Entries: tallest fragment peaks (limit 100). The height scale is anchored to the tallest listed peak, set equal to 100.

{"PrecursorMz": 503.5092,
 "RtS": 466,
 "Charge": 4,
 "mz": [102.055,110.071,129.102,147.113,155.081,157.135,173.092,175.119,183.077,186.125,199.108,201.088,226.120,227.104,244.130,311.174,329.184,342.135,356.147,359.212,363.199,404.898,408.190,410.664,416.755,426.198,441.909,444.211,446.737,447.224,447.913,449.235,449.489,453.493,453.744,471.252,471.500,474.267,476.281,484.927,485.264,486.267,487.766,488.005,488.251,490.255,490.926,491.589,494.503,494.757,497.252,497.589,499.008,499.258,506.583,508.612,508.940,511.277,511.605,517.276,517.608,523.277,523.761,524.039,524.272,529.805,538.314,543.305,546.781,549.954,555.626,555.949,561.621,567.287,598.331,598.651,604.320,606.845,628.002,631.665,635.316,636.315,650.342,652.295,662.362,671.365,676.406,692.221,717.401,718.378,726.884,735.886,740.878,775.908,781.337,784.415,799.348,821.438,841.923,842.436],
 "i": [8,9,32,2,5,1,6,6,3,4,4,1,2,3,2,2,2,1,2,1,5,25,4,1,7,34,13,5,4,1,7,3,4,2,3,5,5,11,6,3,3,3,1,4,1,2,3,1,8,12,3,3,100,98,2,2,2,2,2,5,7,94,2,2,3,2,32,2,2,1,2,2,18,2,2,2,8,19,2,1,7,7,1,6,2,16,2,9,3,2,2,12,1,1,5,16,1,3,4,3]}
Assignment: EAKDPEEHKDRTVISTR (prob. 0.99)
Chemical formula: C83H139N27O31
Precursor mass error: -2.6 ppm
Share of listed intensity explained: 75%
Bond coverage: 14 of 16
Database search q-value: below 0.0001
Species: Akkermansia muciniphila
Observed mass: 2010.008 Da
What each peak is:
175.119	y1+
363.199	y3+
476.281	y4+
676.406	y6+
416.755	y7++
474.267	y8++
538.314	y9++
359.212	y9+++
606.845	y10++
404.898	y10+++
671.365	y11++
447.913	y11+++
735.886	y12++
490.926	y12+++
784.415	y13++
523.277	y13+++
841.923	y14++
561.621	y14+++
604.320	y15+++
453.493	y15++++
628.002	y16+++
471.252	y16++++
201.088	b2+
329.184	b3+
444.211	b4+
799.348	b7+
529.805	y9-NH3++
598.331	y10-NH3++
662.362	y11-H2O++
726.884	y12-H2O++
775.908	y13-NH3++
183.077	b2-H2O+
311.174	b3-H2O+
426.198	b4-H2O+
652.295	b6-H2O+
781.337	b7-H2O+
102.055	a1+
173.092	a2+
499.008	prec-H2O++++
499.258	prec-NH3++++
199.108	internal PE-CO
227.104	internal PE
244.130	internal KD
356.147	internal PEE
110.071	H immonium
453.744	y15++++ M+1
471.500	y16++++ M+1

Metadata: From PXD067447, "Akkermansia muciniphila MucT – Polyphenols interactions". Sampled organism(s): Akkermansia muciniphila ATCC BAA-835. Recorded for this sample: strain: MucT (ATCC BAA-835); material: cells; medium: basal medium; treatment: vehicle control; time: 21 h. The proteins had been digested by trypsin. Acquisition details: instrument Orbitrap Exploris 480, fragmentation HCD.